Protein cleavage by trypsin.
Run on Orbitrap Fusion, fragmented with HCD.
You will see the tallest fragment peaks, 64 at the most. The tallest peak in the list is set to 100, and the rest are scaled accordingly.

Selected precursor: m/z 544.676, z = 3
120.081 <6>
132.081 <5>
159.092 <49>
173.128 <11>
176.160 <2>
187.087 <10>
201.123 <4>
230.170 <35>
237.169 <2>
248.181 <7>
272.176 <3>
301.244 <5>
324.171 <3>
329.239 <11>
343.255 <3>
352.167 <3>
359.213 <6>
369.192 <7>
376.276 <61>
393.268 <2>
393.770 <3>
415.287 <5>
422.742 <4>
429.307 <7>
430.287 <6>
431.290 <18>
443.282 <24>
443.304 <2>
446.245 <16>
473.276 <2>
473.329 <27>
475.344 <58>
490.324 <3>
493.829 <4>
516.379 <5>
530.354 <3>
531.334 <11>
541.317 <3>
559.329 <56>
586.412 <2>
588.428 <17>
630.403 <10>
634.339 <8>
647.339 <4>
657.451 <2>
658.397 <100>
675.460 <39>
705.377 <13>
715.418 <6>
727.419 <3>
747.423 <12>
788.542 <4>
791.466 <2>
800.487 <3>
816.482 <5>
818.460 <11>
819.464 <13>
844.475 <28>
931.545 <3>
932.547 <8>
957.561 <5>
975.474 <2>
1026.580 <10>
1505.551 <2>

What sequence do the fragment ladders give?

With m/z 544.676 and charge 3+, the precursor has a neutral mass of 1631.006 Da.

From a start of water plus a proton (19.018), the y ions read from the C-terminal end:
y1 376.276: +357.258 = K(+229.16)
y2 475.344: +99.068 = V
y3 588.428: +113.084 = L/I
y4 675.460: +87.032 = S
y5 788.542: +113.082 = L/I
Step from the final y ion to the whole peptide (MH+): 843.47 = a gap of unknown composition

Start at 1.007 (a proton) and follow the b series from the N-terminus:
b1 359.213: +358.206 = E with the terminal +229.16
b2 446.245: +87.032 = S
b3 559.329: +113.084 = L/I
b4 658.397: +99.068 = V
b5 844.475: +186.078 = W
b6 957.561: +113.086 = L/I

It matches [TMT6plex]-ESLVWLSLVK[TMT6plex], which is 1631.006 Da by calculation. Caveat: nothing in these steps tells L from I.

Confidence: 0.99
Explained peaks: 159.092 = Imm-W, 173.128 = internal SL-CO, 201.123 = internal SL, 230.170 = intact tag, 359.213 = b1+, 376.276 = y1+, 446.245 = b2+, 475.344 = y2+, 531.334 = a3+, 541.317 = b3-H2O+, 559.329 = b3+, 588.428 = y3+, 630.403 = a4+, 657.451 = y4-H2O+, 658.397 = b4+, 675.460 = y4+, 788.542 = y5+, 816.482 = a5+, 844.475 = b5+, 957.561 = b6+, 1026.580 = b7-H2O+